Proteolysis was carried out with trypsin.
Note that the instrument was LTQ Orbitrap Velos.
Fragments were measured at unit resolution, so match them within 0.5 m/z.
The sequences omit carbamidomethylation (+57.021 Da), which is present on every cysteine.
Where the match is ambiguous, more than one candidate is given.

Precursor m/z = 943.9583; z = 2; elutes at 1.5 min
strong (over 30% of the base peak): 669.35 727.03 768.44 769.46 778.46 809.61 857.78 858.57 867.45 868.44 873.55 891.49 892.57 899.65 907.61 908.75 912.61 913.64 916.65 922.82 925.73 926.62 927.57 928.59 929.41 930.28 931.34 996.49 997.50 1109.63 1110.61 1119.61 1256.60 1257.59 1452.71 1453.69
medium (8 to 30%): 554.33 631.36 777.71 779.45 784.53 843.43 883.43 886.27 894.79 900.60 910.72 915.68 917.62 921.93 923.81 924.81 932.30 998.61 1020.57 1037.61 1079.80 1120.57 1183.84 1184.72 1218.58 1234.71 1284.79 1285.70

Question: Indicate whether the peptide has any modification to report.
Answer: Modifications to report: none.

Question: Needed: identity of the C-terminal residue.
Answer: Residue: arginine (R).

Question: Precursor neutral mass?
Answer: The neutral mass is 1885.902 Da, from (m/z − 1.00728) × 2.

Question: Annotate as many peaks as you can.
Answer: [(554.33, "y4"), (669.35, "y5"), (768.44, "y6"), (867.45, "y7"), (996.49, "y8"), (1109.63, "y9"), (1256.60, "y10"), (1452.71, "y12"), (727.03, "y12²⁺"), (784.53, "y13²⁺"), (631.36, "b6"), (778.46, "b7"), (891.49, "b8"), (1020.57, "b9"), (1119.61, "b10"), (1218.58, "b11"), (769.46, "y6+i"), (779.45, "b7+i"), (868.44, "y7+i"), (892.57, "b8+i"), (997.50, "y8+i"), (1120.57, "b10+i"), (1257.59, "y10+i"), (1453.69, "y12+i")]

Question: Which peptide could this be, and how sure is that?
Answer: TAFDPVFLEVVDESYR, 99%

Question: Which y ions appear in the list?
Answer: y4, y5, y6, y7, y8, y9, y10, y12 and y13.

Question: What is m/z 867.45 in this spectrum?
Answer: The ion observed at m/z 867.45 is y7. It represents the last 7 residues (VVDESYR), charge 1+.